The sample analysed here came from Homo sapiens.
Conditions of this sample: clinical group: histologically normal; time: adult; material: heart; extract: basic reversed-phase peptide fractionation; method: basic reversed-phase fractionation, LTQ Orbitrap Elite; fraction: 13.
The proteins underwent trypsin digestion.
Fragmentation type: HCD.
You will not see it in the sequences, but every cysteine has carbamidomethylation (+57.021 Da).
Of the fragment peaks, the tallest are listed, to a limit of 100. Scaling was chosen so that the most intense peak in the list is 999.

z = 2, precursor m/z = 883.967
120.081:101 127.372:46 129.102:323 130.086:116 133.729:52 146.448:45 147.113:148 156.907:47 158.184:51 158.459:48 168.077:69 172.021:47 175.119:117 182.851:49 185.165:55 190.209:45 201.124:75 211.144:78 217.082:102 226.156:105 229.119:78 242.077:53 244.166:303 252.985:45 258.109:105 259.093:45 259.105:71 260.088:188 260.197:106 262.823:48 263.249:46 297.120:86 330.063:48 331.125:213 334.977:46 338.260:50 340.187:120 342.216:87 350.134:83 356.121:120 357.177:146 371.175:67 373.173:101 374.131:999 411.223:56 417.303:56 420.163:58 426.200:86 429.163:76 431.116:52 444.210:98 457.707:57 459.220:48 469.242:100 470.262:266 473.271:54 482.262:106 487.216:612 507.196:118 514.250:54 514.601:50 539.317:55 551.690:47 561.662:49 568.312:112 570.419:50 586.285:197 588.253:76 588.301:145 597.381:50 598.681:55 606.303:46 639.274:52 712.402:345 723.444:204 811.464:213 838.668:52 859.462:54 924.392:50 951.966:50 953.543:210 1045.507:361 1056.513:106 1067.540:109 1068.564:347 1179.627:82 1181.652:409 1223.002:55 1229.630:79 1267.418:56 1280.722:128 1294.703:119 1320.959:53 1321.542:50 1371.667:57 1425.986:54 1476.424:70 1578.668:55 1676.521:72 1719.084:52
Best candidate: [+43.0058]-AGSDLVLDAAVGGKPEPK
Match confidence: 99%
Modified residues: carbamylation on the N-terminus; Formula: C76H127N21O27; Theoretical neutral mass: 1765.9210 Da; Share of listed intensity explained: 50%; Bonds covered: 11 of 17; From protein: Titin (TTN, Q8WZ42); Position in protein: 29988-30005; Taxon: Homo sapiens; Order not fixed by the main ion series: A1-S3, G12-K14, P15-E16
Peaks accounted for:
129.102  y1-H2O+
130.086  y1-NH3+
147.113  y1+
226.156  y2-H2O+
242.077  internal GSD-H2O
244.166  y2+
258.109  internal DAA
259.105  b3+
260.088  internal GSD
342.216  internal VGGK
356.121  b4-H2O+
357.177  internal DAAV
373.173  internal GSDL
374.131  b4+
459.220  a5+
470.262  y4+
487.216  b5+
586.285  b6+
712.402  y7+
811.464  y8+
953.543  y10+
1068.564  y11+
1181.652  y12+
1280.722  y13+